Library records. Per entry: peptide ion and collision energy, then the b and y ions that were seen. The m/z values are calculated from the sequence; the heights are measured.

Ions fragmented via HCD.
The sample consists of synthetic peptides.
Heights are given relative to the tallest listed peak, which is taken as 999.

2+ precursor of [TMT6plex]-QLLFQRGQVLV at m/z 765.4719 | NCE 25
231.170 60 y2
330.239 30 y3
358.229 190 b1
471.313 130 b2
508.316 120 b6++
536.827 20 b7++
584.397 110 b3
600.856 110 b8++
650.390 490 b9++
671.420 30 y6
706.932 999 b10++
731.465 50 b4
799.478 50 y7
859.524 40 b5
946.547 90 y8
1059.631 80 y9
1172.715 80 y10
1200.705 10 b8

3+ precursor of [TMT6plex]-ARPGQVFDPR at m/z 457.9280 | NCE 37
175.119 400 y1
272.172 999 y2
306.195 40 b4++
370.224 210 b5++
419.758 80 b6++
457.308 10 b2
493.293 60 b7++
550.806 400 b8++
611.383 40 b4
739.441 140 b5
838.510 40 b6

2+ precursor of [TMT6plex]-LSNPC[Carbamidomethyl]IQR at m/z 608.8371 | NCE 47
175.119 949 y1
303.178 160 y2
343.254 430 b1
416.262 80 y3
430.286 360 b2
544.329 999 b3
576.292 30 y4
641.382 50 b4
673.345 160 y5
787.388 30 y6
801.413 120 b5
874.420 90 y7

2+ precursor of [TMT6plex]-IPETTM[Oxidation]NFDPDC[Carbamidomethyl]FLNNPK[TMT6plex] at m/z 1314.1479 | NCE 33
343.254 899 b1
376.276 110 y1
440.307 10 b2
473.328 999 y2
569.350 150 b3
587.371 230 y3
667.342 10 y9++
670.397 80 b4
701.414 220 y4
771.445 70 b5
814.498 110 y5
918.480 30 b6
961.567 40 y6
1032.523 20 b7
1121.598 180 y7
1143.024 90 y17++
1179.592 50 b8
1236.624 20 y8
1294.619 210 b9
1333.677 480 y9
1448.704 60 y10
1506.698 10 b11
1595.773 20 y11
1709.815 10 y12

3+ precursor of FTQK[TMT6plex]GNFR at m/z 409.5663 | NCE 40
175.119 999 y1
249.123 90 b2
322.187 220 y2
425.758 470 y5++
436.230 80 y3
489.788 350 y6++
493.252 629 y4
540.312 250 y7++

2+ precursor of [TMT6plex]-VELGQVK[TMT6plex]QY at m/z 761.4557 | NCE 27
329.239 529 b1
458.281 599 b2
571.365 380 b3
606.889 649 b7++
628.387 150 b4
667.398 470 y3
670.919 999 b8++
756.445 300 b5
766.466 270 y4
855.514 390 b6
894.525 150 y5
951.546 679 y6
1064.630 529 y7
1193.673 679 y8

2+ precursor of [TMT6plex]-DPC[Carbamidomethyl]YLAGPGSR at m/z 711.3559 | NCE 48
175.119 410 y1
262.151 50 y2
345.197 999 b1
416.225 120 y4
442.250 60 b2
473.247 120 y5
544.284 130 y6
602.281 390 b3
657.368 90 y7
765.344 240 b4
820.431 50 y8
878.428 80 b5
949.465 40 b6
1077.515 220 y10

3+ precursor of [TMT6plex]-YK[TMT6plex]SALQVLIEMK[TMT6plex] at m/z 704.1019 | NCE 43
375.749 30 b2++
376.276 250 y1
393.234 40 b1
419.265 100 b3++
454.784 330 b4++
507.316 260 y2
511.326 330 b5++
575.355 999 b6++
624.889 310 b7++
636.359 270 y3
681.431 100 b8++
749.443 170 y4
837.523 30 b3
862.527 110 y5
908.561 50 b4
961.595 30 y6
1021.645 50 b5
1089.654 10 y7
1149.703 40 b6
1248.772 20 b7

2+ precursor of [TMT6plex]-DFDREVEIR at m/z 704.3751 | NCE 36
175.119 450 y1
288.203 999 y2
345.197 160 b1
401.233 190 y6++
516.314 100 y4
532.280 629 y8++
560.777 110 b7++
607.292 330 b3
617.319 110 b8++
645.357 130 y5
801.458 140 y6
991.505 40 b6
1063.553 50 y8
1120.547 519 b7

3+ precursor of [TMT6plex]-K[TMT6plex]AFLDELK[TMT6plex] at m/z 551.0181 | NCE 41
294.218 190 b1++
329.736 330 b2++
376.276 480 y1
403.270 440 b3++
459.812 110 b4++
489.360 310 y2
517.326 999 b5++
581.847 390 b6++
587.428 120 b1
618.402 400 y3
638.389 80 b7++
658.465 80 b2
733.429 330 y4
805.534 90 b3
846.513 170 y5
918.618 30 b4
993.582 80 y6
1033.645 170 b5
1064.619 140 y7
1162.687 110 b6
1275.771 30 b7

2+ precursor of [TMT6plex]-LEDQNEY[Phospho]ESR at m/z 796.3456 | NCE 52
175.119 999 y1
262.151 989 y2
343.254 619 b1
391.194 100 y3
472.297 440 b2
587.324 959 b3
634.223 100 y4
715.382 220 b4
829.425 140 b5
958.468 30 b6